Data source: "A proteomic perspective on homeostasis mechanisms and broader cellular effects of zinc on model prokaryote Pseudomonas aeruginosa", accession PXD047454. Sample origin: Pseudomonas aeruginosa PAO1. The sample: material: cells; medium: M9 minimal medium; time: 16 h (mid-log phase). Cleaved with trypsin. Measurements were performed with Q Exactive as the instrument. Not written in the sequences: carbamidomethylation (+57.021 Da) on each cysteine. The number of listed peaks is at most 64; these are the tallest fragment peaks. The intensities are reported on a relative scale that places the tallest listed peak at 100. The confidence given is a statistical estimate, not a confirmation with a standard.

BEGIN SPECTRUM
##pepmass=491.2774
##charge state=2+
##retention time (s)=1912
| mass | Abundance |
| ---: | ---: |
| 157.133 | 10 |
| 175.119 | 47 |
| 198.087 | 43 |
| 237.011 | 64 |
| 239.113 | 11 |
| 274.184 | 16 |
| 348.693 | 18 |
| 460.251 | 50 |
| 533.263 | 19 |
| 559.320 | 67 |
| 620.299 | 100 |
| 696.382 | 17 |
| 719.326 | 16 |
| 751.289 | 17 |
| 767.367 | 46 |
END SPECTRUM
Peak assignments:
y1+	175.12
y2+	274.18
y4+	460.25
y5+	559.32
y6+	696.38
y6++	348.69
a2+	157.13
TH internal	239.11
Best hit: LATHVGEVR
Conf.: high, 99%
Mods: none | Chemical formula: C42H72N14O13 | Precursor mass error: -0.1 ppm | Share of listed intensity explained: 44% | Bond coverage: 5 of 8 | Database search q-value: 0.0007 | Protein: YicC family protein (PA5335, Q9HTM3) | Location: 221-229 | Taxon: Pseudomonas aeruginosa | Measured neutral mass: 980.540 Da